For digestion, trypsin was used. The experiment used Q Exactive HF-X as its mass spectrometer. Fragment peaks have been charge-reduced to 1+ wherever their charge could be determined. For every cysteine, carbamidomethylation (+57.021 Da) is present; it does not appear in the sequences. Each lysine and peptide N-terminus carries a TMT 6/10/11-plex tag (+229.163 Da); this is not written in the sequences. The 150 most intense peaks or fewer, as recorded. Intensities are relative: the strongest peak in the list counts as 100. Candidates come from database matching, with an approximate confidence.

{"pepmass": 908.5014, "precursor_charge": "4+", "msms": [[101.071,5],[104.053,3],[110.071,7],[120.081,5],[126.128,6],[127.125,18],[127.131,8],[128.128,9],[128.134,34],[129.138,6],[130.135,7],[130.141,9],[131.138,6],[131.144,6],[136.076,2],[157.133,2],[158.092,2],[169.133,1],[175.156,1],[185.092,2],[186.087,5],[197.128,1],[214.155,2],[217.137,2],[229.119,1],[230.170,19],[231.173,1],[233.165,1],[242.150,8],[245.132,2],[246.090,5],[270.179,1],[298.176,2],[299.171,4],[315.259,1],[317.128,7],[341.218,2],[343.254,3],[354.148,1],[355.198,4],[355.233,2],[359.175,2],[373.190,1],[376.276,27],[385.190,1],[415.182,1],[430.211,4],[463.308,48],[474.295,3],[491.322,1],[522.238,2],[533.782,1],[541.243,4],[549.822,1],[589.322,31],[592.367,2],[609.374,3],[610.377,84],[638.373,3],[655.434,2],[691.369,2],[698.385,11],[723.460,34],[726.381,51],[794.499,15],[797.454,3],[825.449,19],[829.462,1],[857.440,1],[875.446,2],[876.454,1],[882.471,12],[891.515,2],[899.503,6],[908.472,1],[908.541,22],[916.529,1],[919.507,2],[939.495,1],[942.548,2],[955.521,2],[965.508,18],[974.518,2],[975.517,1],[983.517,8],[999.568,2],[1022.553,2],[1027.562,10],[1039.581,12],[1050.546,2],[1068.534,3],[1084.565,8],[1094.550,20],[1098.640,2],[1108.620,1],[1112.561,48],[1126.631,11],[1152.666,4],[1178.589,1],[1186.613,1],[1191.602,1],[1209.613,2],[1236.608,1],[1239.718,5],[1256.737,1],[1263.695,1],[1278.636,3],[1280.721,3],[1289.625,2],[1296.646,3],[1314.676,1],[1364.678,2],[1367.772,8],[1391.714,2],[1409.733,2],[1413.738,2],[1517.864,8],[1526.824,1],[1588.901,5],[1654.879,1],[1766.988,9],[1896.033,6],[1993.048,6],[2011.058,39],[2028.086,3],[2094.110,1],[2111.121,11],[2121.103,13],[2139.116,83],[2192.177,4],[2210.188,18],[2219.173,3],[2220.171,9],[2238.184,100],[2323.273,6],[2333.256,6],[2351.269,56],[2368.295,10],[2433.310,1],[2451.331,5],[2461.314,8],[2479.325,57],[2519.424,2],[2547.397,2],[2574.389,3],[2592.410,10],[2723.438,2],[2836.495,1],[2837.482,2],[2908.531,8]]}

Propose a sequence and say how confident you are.
LMDHVGTEPSIKEDQVIQLMNAIFSK
P(correct): 99%
Other candidates: none

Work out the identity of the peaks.
101.071 immonium Q, 104.053 immonium M, 110.071 immonium H, 120.081 immonium F, 126.128 tag reporter, 127.125 tag reporter, 127.131 tag reporter, 128.128 tag reporter, 128.134 tag reporter, 129.138 tag reporter, 130.135 tag reporter, 130.141 tag reporter, 131.138 tag reporter, 131.144 tag reporter, 158.092 NA-CO internal, 185.092 PS internal, 186.087 NA internal, 214.155 IQ-CO internal, 217.137 LM-CO internal, 230.170 whole tag, 231.173 whole tag+i, 242.150 IQ internal, 245.132 LM internal, 246.090 MN internal, 298.176 PSI internal, 299.171 NAI internal, 315.259 a1, 317.128 MNA internal, 341.218 QVI internal, 343.254 b1, 355.233 IQL internal, 359.175 LMN internal, 373.190 QLM internal, 376.276 y1, 415.182 TEPS internal, 430.211 LMNA internal, 463.308 y2, 474.295 b2, 589.322 b3, 592.367 y3-H2O, 610.377 y3, 655.434 PSIK internal, 698.385 a4, 723.460 y4, 726.381 b4, 794.499 y5, 797.454 a5, 825.449 b5, 882.471 b6, 891.515 y6-NH3, 899.503 PSIKED internal, 955.521 a7, 965.508 b7-H2O, 983.517 b7, 1022.553 y7-NH3, 1039.581 y7, 1084.565 a8, 1094.550 b8-H2O, 1112.561 b8, 1152.666 y8, 1191.602 b9-H2O, 1209.613 b9, 1263.695 y9-NH3, 1278.636 b10-H2O, 1280.721 y9, 1296.646 b10, 1391.714 b11-H2O, 1409.733 b11, 1766.988 b12, 1896.033 b13, 1993.048 b14-H2O, 2011.058 b14, 2111.121 a15, 2121.103 b15-H2O, 2139.116 b15, 2210.188 a16, 2220.171 b16-H2O, 2238.184 b16, 2323.273 a17, 2333.256 b17-H2O, 2351.269 b17, 2451.331 a18, 2461.314 b18-H2O, 2479.325 b18, 2519.424 y18, 2574.389 b19-H2O, 2592.410 b19, 2723.438 b20, 2908.531 b22

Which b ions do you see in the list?
b1, b2, b3, b4, b5, b6, b7, b8, b9, b10, b11, b12, b13, b14, b15, b16, b17, b18, b19, b20 and b22.

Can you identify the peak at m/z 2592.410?
It is b19 at m/z 2592.410: the first 19 residues (LMDHVGTEPSIKEDQVIQL), charge 1+.

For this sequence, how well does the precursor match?
The calculated m/z comes out at 908.5015, for an error of -0.1 ppm.

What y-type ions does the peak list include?
y1, y2, y3, y4, y5, y7, y8, y9 and y18.